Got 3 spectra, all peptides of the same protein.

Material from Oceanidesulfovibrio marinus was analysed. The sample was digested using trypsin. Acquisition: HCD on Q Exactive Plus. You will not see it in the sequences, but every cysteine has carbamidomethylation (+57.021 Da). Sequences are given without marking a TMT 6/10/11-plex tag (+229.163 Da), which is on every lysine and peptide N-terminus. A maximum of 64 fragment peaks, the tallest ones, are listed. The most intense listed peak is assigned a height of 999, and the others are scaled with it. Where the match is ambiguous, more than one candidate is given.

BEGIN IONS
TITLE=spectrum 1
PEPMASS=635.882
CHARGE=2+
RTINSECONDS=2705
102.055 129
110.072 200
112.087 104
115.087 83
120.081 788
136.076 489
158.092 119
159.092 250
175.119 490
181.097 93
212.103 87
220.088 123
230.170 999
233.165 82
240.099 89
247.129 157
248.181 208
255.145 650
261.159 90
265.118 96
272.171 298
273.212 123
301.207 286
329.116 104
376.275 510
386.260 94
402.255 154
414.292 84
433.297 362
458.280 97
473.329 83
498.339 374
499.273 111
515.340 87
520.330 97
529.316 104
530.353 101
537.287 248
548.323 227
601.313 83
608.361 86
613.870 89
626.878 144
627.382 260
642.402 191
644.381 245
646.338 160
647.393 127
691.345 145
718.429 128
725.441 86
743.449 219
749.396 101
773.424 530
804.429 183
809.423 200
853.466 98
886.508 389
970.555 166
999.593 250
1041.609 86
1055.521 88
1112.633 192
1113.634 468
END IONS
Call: ATLEELLPR, probability 99%
Ion assignments: 102.055 imm E; 112.087 imm R-NH3; 158.092 y1-NH3+; 175.119 y1+; 230.170 tag ion; 255.145 y2-NH3+; 272.171 y2+; 273.212 a1+; 301.207 b1+; 402.255 b2+; 498.339 y4+; 515.340 b3+; 626.878 prec-H2O++; 627.382 y5+; 644.381 b4+; 773.424 b5+; 886.508 b6+; 970.555 y8+; 999.593 b7+

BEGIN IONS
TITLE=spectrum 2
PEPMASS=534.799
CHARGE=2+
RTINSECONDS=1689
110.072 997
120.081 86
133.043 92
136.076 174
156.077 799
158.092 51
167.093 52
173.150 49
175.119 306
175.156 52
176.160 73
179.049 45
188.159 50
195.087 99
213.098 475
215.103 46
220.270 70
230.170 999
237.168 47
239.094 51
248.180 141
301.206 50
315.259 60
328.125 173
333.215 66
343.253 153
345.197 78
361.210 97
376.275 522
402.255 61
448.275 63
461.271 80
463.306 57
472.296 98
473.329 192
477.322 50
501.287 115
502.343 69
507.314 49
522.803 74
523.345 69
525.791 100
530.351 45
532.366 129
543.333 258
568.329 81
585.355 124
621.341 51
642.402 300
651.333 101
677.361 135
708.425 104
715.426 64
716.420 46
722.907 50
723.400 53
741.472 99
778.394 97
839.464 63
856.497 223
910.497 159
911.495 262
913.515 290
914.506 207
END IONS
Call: ADILVDGH, probability 95%
Ion assignments: 110.072 imm H; 156.077 y1+; 195.087 y2-H2O+; 213.098 y2+; 230.170 tag ion; 301.206 b1+; 328.125 y3+; 525.791 prec-H2O++; 642.402 b4+; 741.472 b5+; 856.497 b6+; 913.515 b7+

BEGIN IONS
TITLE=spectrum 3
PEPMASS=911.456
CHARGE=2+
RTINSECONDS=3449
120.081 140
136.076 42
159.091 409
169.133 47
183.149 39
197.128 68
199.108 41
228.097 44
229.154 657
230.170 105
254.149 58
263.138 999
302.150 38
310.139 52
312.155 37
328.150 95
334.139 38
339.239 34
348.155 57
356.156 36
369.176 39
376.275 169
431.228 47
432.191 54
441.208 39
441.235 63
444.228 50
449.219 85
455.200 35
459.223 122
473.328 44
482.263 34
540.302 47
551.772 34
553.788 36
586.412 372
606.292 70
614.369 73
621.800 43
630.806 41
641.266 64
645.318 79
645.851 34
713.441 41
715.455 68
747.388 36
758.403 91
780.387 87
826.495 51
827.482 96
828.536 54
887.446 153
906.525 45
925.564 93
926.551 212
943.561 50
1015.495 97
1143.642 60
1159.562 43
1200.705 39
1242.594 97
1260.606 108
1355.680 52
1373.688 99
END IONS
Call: DWNLEQSGTLWPF, probability 99%
Ion assignments: 120.081 imm F; 159.091 imm W; 230.170 tag ion; 263.138 y2+; 449.219 y3+; 645.318 b3+; 758.403 b4+; 887.446 b5+; 1015.495 b6+; 1159.562 b8+; 1242.594 b9-H2O+; 1260.606 b9+; 1355.680 b10-H2O+; 1373.688 b10+

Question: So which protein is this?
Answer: Alpha-1,4-glucan:maltose-1-phosphate maltosyltransferase (glgE, A0ABX6NFE2).

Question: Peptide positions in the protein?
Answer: ADILVDGH (36-43), ATLEELLPR (216-224), DWNLEQSGTLWPF (525-537).

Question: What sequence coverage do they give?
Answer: 5% of the protein: 30 of 664 residues.